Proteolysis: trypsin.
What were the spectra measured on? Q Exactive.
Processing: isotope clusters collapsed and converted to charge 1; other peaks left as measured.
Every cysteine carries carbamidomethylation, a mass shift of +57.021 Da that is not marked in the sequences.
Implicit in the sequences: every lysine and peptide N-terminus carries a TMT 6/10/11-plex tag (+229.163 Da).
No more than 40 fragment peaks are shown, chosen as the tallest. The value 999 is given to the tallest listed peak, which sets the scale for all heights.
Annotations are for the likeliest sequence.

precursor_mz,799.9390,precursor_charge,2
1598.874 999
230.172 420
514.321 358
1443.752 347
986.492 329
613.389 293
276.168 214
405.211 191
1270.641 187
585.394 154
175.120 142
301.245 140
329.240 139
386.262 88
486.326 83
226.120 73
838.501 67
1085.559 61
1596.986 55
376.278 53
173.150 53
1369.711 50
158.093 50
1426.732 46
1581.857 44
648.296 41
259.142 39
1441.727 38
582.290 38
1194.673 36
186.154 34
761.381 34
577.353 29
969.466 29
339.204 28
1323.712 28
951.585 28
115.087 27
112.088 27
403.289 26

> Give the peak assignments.
112.088 imm. R-NH3; 158.093 y1-NH3; 175.120 y1; 226.120 int. PQ; 230.172 tag ion; 259.142 y2-NH3; 276.168 y2; 301.245 a1; 329.240 b1; 339.204 int. PQL; 386.262 b2; 405.211 y3; 486.326 a3; 514.321 b3; 582.290 int. PQLGAD; 585.394 a4; 613.389 b4; 648.296 y6; 761.381 y7; 838.501 b6; 951.585 b7; 969.466 y9-NH3; 986.492 y9; 1085.559 y10; 1194.673 b10; 1270.641 y12; 1323.712 b11; 1598.874 precursor

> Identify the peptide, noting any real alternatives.
VGQVPQLGADETR (confidence 99%)